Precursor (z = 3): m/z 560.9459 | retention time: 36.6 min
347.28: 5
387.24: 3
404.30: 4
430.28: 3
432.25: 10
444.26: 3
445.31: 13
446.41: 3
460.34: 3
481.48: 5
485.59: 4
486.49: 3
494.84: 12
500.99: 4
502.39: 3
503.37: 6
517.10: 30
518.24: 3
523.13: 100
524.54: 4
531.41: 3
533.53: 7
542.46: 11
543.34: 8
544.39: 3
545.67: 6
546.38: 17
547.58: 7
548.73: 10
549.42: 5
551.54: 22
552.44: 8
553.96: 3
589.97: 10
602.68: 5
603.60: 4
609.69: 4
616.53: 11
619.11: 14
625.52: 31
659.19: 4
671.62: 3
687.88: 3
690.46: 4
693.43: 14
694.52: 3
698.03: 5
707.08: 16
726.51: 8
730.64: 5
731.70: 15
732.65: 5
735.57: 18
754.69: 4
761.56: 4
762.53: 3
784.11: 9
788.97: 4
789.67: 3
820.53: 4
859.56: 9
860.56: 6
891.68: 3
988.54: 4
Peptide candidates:
* GGPGYAIKDEFTPNSK 99%
PTMs: none | Chemical formula: C75H113N19O25 | Calculated monoisotopic mass: 1679.8155 Da | Error: +0.2 ppm | Backbone bonds with an ion: 10 of 15 | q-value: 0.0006 | Measured neutral mass: 1679.816 Da
Ion assignments:
347.28: 5 = none
387.24: 3 = none
404.30: 4 = none
430.28: 3 = b9++
432.25: 10 = b5
444.26: 3 = none
445.31: 13 = y4
446.41: 3 = y4 iso1
460.34: 3 = none
481.48: 5 = none
485.59: 4 = none
486.49: 3 = none
494.84: 12 = b10++
500.99: 4 = none
502.39: 3 = none
503.37: 6 = b6
517.10: 30 = y14-H2O+++
518.24: 3 = none
523.13: 100 = y14+++
524.54: 4 = none
531.41: 3 = none
533.53: 7 = y9++
542.46: 11 = none
543.34: 8 = none
544.39: 3 = none
545.67: 6 = none
546.38: 17 = y5
547.58: 7 = none
548.73: 10 = none
549.42: 5 = none
551.54: 22 = none
552.44: 8 = none
553.96: 3 = none
589.97: 10 = y10++
602.68: 5 = none
603.60: 4 = none
609.69: 4 = none
616.53: 11 = b7 or y11-H2O++
619.11: 14 = b12++
625.52: 31 = y11++
659.19: 4 = none
671.62: 3 = none
687.88: 3 = none
690.46: 4 = none
693.43: 14 = y6
694.52: 3 = y6 iso1
698.03: 5 = none
707.08: 16 = y12++
726.51: 8 = none
730.64: 5 = none
731.70: 15 = none
732.65: 5 = none
735.57: 18 = y13++
754.69: 4 = none
761.56: 4 = none
762.53: 3 = none
784.11: 9 = y14++
788.97: 4 = none
789.67: 3 = none
820.53: 4 = none
859.56: 9 = b9
860.56: 6 = b9 iso1
891.68: 3 = none
988.54: 4 = b10

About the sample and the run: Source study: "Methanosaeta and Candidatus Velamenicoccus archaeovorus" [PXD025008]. Experimental condition: run type: fraction series; organism: Methanosaeta and Candidatus Velamenicoccus archaeovorus (enrichment culture); material: cells; medium: methanogenic medium with limonene as carbon source; fraction: gel slice 10. The peptides result from digestion with trypsin. Instrument: LTQ Orbitrap Velos (fragmentation by CID). Low-resolution MS/MS; allow 0.5 m/z on fragment masses.